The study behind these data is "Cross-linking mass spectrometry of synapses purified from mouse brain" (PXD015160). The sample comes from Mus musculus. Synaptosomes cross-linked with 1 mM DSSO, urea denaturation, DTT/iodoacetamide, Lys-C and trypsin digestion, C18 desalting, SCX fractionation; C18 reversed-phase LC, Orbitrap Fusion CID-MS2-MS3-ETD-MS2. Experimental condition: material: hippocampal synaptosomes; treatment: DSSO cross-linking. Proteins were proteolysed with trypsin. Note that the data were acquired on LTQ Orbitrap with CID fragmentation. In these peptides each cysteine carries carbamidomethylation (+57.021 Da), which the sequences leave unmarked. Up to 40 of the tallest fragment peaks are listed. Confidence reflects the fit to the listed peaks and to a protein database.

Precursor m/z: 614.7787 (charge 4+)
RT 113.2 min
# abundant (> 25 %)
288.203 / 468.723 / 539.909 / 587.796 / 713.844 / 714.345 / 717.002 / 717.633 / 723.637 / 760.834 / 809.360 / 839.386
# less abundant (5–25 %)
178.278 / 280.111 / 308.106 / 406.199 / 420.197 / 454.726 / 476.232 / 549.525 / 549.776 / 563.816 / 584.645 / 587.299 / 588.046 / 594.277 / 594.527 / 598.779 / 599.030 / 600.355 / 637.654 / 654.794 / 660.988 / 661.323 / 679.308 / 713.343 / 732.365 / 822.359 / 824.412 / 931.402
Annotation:
  280.111 a2+
  288.203 y2+
  308.106 b2+
  420.197 b6++
  468.723 b7++
  539.909 y13+++
  598.779 precursor-CH4SO++++
  599.030 precursor-CH4SO++++ isotope
  654.794 y10++
  679.308 y16+++
  717.002 y17+++
  723.637 b17+++
  760.834 y12++
  809.360 y13++
  822.359 b6-NH3+
  839.386 b6+
Match: CFLDRFPPDSFVHM[Oxidation]CQDLR (confidence 90%)
PTMs: oxidation on M14
Elemental formula: C107H158N30O31S3
Precursor mass error: -0.6 ppm
Intensity explained: 58%
Observed mass: 2455.086 Da
Order not fixed by the main ion series: C1-F2, D4-F6, P8-D9, S10-D17, L18-R19